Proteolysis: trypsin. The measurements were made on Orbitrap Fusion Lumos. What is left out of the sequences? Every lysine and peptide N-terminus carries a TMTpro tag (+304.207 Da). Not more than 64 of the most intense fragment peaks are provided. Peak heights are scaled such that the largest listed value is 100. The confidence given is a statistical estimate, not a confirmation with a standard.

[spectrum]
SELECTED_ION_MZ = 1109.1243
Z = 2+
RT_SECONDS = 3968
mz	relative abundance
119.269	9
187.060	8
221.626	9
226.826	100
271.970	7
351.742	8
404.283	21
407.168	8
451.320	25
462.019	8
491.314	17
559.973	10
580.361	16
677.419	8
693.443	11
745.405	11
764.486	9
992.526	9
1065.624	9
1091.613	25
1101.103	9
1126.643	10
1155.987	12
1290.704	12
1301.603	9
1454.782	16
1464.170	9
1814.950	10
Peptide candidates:
- VSVSGSGNVAQYAIEK 99%
Formula: C85[13C]14H163N21[15N]4O31
Calculated mass: 2216.2298 Da
Matched intensity: 39%
Bonds covered: 10 of 15
Residues whose order the peaks leave open: V3-S4, G5-N8, A10-Q11
Ions assigned: 404.283 = b1+, 451.320 = y1+, 491.314 = b2+, 580.361 = y2+, 677.419 = b4+, 693.443 = y3+, 764.486 = y4+, 992.526 = b8+, 1091.613 = b9+, 1126.643 = y7+, 1290.704 = b11+